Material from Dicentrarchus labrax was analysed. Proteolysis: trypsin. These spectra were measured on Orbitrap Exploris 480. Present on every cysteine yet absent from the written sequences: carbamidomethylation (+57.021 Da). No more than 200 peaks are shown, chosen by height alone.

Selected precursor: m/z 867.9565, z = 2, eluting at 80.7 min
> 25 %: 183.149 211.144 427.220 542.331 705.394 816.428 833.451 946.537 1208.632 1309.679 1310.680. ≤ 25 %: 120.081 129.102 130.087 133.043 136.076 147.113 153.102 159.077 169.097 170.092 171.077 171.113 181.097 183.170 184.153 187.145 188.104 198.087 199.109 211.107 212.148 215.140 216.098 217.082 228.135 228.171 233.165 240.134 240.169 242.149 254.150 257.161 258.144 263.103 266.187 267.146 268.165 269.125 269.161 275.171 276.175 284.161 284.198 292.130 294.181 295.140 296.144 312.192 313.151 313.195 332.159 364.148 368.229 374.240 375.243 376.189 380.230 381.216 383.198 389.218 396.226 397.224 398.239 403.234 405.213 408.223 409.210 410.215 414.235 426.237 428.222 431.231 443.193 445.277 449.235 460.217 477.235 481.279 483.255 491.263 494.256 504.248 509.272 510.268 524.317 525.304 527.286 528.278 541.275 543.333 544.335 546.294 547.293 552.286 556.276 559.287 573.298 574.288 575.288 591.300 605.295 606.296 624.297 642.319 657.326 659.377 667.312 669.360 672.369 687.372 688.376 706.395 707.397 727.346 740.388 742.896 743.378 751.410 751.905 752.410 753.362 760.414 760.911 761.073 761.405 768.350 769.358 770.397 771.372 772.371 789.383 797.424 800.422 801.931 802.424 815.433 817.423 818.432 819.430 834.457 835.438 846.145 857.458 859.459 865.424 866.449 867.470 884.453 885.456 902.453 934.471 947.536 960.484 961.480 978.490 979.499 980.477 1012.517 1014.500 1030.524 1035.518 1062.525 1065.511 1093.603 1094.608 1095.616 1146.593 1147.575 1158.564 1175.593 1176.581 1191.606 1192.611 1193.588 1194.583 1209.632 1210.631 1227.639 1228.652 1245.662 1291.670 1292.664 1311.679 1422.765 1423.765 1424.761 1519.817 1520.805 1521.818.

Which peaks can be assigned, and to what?
147.11 y1; 275.17 y2; 374.24 y3; 445.28 y4; 542.33 y5; 705.39 y6; 833.45 y7; 946.54 y8; 1093.60 y9; 1208.63 y10; 1309.68 y11; 1422.77 y12; 1519.82 y13; 760.41 y13 2+; 216.10 b3; 313.15 b4; 426.24 b5; 527.29 b6; 789.38 b8; 1030.52 b10; 1193.59 b11; 129.10 y1-H2O; 130.09 y1-NH3; 257.16 y2-H2O; 258.14 y2-NH3; 525.30 y5-NH3; 816.43 y7-NH3; 1191.61 y10-NH3; 1291.67 y11-H2O; 1292.66 y11-NH3; 751.41 y13-H2O 2+; 751.91 y13-NH3 2+; 801.93 y14-H2O 2+; 198.09 b3-H2O; 295.14 b4-H2O; 408.22 b5-H2O; 509.27 b6-H2O; 624.30 b7-H2O; 771.37 b8-H2O; 884.45 b9-H2O; 1012.52 b10-H2O; 188.10 a3; 398.24 a5; 159.08 int(GT); 169.10 int(PA); 171.11 int(AV); 181.10 int(TP-H2O); 183.15 int(PL-CO); 187.15 int(LT-CO); 199.11 int(TP); 211.14 int(PL); 215.14 int(LT); 217.08 int(TD); 228.14 int(VQ); 242.15 int(IQ); 263.10 int(DF); 268.17 int(PAV); 292.13 int(QY); 294.18 int(TPL-H2O); 312.19 int(TPL); 332.16 int(YPA); 364.15 int(TDF); 376.19 int(DFI); 389.22 int(FIQ); 396.23 int(PAVQ); 405.21 int(IQY); 427.22 int(PLTD); 431.23 int(YPAV); 460.22 int(QYPA); 477.24 int(LTDF); 504.25 int(DFIQ); 552.29 int(FIQY); 574.29 int(PLTDF); 687.37 int(PLTDFI); 120.08 Imm-F; 136.08 Imm-Y; 184.15 int(PL-CO) 13C; 212.15 int(PL) 13C; 276.18 y2 13C; 296.14 b4-H2O 13C; 313.20 int(TPL) 13C; 375.24 y3 13C; 428.22 int(PLTD) 13C; 543.33 y5 13C; 544.34 y5 13C2; 575.29 int(PLTDF) 13C; 688.38 int(PLTDFI) 13C; 706.40 y6 13C; 707.40 y6 13C2; 752.41 y13-NH3 2+ 13C; 760.91 y13 2+ 13C; 772.37 b8-H2O 13C; 834.46 y7 13C; 885.46 b9-H2O 13C; 947.54 y8 13C; 1094.61 y9 13C; 1095.62 y9 13C2; 1192.61 y10-NH3 13C; 1194.58 b11 13C; 1209.63 y10 13C; 1210.63 y10 13C2; 1310.68 y11 13C; 1311.68 y11 13C2; 1423.77 y12 13C; 1424.76 y12 13C2

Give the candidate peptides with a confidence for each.
  GGTPLTDFIQYPAVQK (prob. 0.99)

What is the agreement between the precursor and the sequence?
The error is -0.2 ppm, given a calculated m/z of 867.9567.

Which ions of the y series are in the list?
y1, y2, y3, y4, y5, y6, y7, y8, y9, y10, y11, y12 and y13.

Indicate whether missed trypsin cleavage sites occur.
No.